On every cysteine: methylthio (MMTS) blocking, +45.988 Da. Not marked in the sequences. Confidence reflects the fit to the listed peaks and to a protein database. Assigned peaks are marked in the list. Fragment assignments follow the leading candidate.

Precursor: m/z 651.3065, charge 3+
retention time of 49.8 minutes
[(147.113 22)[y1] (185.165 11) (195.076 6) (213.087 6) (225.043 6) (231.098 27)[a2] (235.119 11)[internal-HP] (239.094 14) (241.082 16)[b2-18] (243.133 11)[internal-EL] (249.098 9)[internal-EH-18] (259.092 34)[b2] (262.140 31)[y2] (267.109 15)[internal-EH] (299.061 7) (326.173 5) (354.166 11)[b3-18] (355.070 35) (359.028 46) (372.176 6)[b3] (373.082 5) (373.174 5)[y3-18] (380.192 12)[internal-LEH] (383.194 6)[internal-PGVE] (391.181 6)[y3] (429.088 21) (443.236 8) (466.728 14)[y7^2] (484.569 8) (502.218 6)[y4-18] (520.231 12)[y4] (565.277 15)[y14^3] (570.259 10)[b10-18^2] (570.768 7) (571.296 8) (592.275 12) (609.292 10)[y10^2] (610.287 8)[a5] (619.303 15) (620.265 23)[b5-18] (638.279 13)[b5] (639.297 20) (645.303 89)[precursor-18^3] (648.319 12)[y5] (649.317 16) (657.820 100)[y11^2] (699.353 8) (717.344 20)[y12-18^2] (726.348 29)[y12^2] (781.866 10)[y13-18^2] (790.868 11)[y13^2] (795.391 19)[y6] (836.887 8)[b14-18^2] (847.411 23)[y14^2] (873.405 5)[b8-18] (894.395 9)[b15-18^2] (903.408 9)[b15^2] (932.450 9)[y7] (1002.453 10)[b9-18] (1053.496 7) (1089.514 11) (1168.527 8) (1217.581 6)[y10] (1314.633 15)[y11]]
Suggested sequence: EELEHPGVEHFKEEDK
Confidence: 99%
Runners-up: -
Mods: none
Chemical formula: C85H126N22O31
Bonds covered: 12 of 15
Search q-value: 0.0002

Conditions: The material is from Homo sapiens. Conditions of this sample: strain: HEK293T; material: cells (anti-FLAG immunoprecipitate); time: 48 h after transfection. Protease for the digest: trypsin. Spectra from Q Exactive, fragmentation method HCD.